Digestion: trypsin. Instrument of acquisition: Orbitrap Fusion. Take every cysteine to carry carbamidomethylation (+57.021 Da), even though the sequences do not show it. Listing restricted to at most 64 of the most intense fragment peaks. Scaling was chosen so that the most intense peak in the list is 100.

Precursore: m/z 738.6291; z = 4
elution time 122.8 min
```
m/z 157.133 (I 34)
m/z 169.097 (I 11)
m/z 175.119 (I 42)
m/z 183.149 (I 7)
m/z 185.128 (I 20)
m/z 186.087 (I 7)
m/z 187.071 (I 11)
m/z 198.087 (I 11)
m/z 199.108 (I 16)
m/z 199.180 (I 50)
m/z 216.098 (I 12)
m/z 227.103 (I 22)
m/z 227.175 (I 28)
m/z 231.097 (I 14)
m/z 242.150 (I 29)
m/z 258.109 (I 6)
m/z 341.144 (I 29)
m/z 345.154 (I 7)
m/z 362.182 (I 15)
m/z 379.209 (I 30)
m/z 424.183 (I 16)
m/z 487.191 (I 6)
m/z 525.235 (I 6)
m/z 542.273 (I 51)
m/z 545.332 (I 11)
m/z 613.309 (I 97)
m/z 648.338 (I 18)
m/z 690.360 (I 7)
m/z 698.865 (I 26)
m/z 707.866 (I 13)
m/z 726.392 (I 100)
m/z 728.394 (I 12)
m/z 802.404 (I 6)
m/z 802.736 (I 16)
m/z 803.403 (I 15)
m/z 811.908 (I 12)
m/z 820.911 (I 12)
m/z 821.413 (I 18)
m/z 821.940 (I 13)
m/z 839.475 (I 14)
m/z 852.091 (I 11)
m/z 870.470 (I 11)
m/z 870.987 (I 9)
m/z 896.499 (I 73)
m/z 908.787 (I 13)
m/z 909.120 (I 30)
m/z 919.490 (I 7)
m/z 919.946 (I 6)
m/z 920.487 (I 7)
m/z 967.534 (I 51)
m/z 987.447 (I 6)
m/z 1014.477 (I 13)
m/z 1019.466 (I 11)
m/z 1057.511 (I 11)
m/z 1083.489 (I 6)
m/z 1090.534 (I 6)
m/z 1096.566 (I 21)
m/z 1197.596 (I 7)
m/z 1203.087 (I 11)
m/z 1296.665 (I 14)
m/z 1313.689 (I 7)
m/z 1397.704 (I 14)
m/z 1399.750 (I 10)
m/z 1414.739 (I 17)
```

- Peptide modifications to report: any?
  No, nothing to report.

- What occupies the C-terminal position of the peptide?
  R (arginine).

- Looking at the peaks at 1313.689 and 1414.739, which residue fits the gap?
  The residue mass of threonine (T) is 101.048, which matches the gap of 101.050.

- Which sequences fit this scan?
  QGGFDTELRPIVTPENTEAGILAYGFR, 99%

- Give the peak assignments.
  175.119 y1
379.209 y3
542.273 y4
613.309 y5
726.392 y6
839.475 y7
896.499 y8
967.534 y9
1096.566 y10
186.087 b2
1313.689 b12
1414.739 b13
707.866 b13^2+
820.911 b15^2+
362.182 y3-NH3
487.191 b5-H2O
987.447 b9-NH3
1197.596 b11-NH3
1296.665 b12-NH3
648.338 b12-H2O^2+
1397.704 b13-NH3
698.865 b13-H2O^2+
811.908 b15-H2O^2+
919.946 b17-NH3^2+
157.133 internal-LA-CO
185.128 internal-LA
198.087 internal-NT-H2O
199.108 internal-TP
199.180 internal-IL-CO
216.098 internal-NT
227.103 internal-PE
227.175 internal-IL
231.097 internal-TE
242.150 internal-AGI
258.109 internal-EAG
341.144 internal-PEN
821.413 b15^2+ isotope

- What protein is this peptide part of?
  Lipoprotein, putative (SPO2166, Q5LRG2, Ruegeria pomeroyi), residues 99 to 125.

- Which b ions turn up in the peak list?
  b2, b12, b13 and b15.